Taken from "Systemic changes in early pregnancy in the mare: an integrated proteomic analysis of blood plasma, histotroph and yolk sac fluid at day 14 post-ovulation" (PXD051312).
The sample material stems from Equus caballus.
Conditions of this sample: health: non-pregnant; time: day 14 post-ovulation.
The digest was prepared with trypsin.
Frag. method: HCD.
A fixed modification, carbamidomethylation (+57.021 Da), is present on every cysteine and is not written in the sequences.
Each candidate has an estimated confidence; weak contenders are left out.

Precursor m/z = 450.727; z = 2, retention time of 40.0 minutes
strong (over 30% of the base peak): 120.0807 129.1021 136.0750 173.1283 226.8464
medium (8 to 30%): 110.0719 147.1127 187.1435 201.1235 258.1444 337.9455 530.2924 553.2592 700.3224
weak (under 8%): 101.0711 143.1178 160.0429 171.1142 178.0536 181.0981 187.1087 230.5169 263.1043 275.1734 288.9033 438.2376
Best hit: SLFDYQK (near certain)
Molecular formula: C42H61N9O13; Bond coverage: 5 of 6; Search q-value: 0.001; Protein match: Fibrinogen alpha chain (FGA, A0A3Q2HTG2); Position in protein: 88-94; Taxon: Equus caballus; Specificity: one end was not made by the enzyme; Order not shown by the fragments: S1-L2
Peak annotations:
- 173.1283: a2
- 120.0807: immonium F
- 129.1021: y1-H2O
- 136.0750: immonium Y
- 700.3224: y5
- 201.1235: b2
- 147.1127: y1
- 258.1444: y2-NH3
- 553.2592: y4
- 263.1043: int(FD)
- 438.2376: y3
- 101.0711: immonium Q
- 275.1734: y2